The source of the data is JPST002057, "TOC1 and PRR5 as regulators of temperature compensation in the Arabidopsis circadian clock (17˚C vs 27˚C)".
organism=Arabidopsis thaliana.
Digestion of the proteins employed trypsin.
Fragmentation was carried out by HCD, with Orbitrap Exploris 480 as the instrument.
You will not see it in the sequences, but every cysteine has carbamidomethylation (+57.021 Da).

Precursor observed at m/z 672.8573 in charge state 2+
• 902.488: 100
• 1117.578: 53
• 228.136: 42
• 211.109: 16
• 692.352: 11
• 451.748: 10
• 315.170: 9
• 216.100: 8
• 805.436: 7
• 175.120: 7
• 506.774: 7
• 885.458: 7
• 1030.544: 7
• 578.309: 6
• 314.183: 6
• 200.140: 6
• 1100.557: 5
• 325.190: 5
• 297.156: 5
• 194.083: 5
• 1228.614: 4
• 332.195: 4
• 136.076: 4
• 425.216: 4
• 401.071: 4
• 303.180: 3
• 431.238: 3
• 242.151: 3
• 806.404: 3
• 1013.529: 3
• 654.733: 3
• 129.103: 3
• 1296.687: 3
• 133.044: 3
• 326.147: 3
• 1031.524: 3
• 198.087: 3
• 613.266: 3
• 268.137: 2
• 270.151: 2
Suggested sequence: VQSQPLNFQQR (0.99)
Residues the ladder does not order: V1-Q2
Fragment ions: y1 175.120; y2 303.180; y3 431.238; y4 578.309; y5 692.352; y6 805.436; y7 902.488; y7^2 451.748; y8 1030.544; y9 1117.578; b2 228.136; b3 315.170; y7-NH3 885.458; y8-NH3 1013.529; y9-NH3 1100.557; y10-NH3 1228.614; b2-NH3 211.109; b3-H2O 297.156; b4-H2O 425.216; a2 200.140; QS-H2O internal 198.087; QS internal 216.100; PLN internal 325.190